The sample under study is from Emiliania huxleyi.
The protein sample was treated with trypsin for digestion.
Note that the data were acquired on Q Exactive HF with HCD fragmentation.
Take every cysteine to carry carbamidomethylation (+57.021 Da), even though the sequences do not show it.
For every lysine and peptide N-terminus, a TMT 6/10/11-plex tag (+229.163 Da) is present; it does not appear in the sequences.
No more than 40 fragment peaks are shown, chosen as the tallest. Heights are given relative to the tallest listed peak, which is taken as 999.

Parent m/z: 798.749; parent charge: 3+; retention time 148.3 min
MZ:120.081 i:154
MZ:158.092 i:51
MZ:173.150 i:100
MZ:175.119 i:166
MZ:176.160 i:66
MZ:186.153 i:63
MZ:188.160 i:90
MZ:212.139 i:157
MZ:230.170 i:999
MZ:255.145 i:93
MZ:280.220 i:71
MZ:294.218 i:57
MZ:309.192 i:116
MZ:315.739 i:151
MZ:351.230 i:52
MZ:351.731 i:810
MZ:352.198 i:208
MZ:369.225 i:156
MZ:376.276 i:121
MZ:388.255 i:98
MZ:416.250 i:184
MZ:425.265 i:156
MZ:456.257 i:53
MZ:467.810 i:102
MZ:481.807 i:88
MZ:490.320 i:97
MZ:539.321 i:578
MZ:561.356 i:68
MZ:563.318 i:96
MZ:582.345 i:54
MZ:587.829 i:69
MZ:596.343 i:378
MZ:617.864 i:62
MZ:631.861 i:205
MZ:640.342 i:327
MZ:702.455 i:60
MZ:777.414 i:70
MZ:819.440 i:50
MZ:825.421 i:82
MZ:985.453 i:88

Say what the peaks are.
ion	m/z
y1	175.12
y3	369.23
y4	456.26
y6	640.34
y8	825.42
y9	985.45
b1^2	294.22
b2	702.46
b2^2	351.73
b3^2	425.27
b4^2	481.81
b5^2	539.32
b6^2	596.34
b7^2	631.86
y1-NH3	158.09
y2-NH3	255.15
y3-NH3	352.20
b6-NH3^2	587.83
imm F	120.08
whole tag	230.17

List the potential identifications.
KDFLDNAFCGQPSSPPR
Probability: 0.99

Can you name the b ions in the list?
b1, b2, b3, b4, b5, b6 and b7.